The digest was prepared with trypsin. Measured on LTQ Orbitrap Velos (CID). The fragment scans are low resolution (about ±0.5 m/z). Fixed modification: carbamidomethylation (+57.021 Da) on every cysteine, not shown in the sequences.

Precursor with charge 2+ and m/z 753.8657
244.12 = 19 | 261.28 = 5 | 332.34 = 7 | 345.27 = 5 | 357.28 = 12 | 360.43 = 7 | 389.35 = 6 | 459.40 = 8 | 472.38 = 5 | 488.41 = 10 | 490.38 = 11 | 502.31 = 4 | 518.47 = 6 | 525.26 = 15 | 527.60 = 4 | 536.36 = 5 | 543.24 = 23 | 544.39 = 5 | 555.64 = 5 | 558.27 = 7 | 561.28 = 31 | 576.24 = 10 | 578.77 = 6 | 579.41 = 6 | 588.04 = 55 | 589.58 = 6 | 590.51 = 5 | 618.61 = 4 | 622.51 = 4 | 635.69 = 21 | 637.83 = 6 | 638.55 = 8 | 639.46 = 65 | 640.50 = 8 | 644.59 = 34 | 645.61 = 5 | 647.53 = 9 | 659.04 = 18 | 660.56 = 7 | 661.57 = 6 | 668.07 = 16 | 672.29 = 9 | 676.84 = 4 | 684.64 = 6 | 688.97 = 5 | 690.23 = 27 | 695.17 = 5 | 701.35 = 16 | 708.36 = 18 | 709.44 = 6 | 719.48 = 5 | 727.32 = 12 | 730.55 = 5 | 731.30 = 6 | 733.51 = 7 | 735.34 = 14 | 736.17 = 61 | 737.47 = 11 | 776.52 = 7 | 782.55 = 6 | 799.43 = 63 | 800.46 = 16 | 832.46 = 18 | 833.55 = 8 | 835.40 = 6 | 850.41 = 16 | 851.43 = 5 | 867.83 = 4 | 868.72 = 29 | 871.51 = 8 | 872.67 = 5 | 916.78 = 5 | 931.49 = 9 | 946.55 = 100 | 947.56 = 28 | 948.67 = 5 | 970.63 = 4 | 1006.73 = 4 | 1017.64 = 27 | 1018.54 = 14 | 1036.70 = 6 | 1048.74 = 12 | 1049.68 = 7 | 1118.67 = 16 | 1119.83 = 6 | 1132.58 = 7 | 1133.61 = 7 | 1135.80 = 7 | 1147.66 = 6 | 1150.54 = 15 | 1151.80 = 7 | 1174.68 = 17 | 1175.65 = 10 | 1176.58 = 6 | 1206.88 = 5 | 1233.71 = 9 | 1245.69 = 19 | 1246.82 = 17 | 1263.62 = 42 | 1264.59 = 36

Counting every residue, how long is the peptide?
It has 14 residues.

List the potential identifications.
ATTDTAFCPANLPK, confident, 99%

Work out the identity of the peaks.
244.12 y2
357.28 y3
639.46 y6
799.43 y7
946.55 y8
1017.64 y9
1118.67 y10
1233.71 y11
668.07 y12++
389.35 b4
490.38 b5
561.28 b6
708.36 b7
1150.54 b11
1263.62 b12
525.26 y5-NH3
659.04 y12-H2O++
472.38 b5-H2O
543.24 b6-H2O
850.41 b8-H2O
1132.58 b11-H2O
1245.69 b12-H2O
544.39 b6-H2O isotope
640.50 y6 isotope
709.44 b7 isotope
800.46 y7 isotope
851.43 b8-H2O isotope
947.56 y8 isotope
1018.54 y9 isotope
1119.83 y10 isotope
1246.82 b12-H2O isotope
1264.59 b12 isotope